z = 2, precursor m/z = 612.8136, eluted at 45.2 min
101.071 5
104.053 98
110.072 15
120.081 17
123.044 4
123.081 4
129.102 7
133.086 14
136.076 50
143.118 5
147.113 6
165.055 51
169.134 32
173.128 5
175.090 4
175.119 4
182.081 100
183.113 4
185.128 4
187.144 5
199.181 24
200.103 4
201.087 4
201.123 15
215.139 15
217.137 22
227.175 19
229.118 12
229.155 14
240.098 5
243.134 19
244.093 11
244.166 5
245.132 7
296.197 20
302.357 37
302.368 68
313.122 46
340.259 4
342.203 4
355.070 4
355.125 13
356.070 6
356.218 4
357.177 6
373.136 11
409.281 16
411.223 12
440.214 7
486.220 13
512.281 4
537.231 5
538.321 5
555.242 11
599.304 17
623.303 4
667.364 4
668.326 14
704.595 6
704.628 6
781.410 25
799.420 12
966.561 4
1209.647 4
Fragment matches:
m/z 182.081: y1+ +Y
m/z 313.122: y2+ +M
m/z 227.175: b2+ +LI
m/z 356.218: b3+ +E
m/z 599.304: b5+ +QD
m/z 799.420: b7+ +LS
m/z 781.410: b7-H2O+
m/z 199.181: a2+
m/z 355.125: internal EQD-H2O
m/z 357.177: internal QDL
m/z 373.136: internal EQD
m/z 486.220: internal IEQD
m/z 101.071: immonium Q
m/z 104.053: immonium M
m/z 136.076: immonium Y
ID: LIEQDLSIMY
Certainty: 0.50
Other possibilities: IIEQDLSIMY [0.50]
Mass alone cannot separate the I and L versions.

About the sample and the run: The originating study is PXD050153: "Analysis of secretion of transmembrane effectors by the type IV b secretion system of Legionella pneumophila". Sample source (organism): Legionella pneumophila. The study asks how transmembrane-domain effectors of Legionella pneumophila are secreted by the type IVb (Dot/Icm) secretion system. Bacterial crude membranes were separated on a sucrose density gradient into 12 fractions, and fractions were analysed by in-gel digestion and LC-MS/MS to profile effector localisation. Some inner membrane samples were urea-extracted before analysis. Digestion was done with trypsin. How were the spectra acquired? On Q Exactive, using HCD.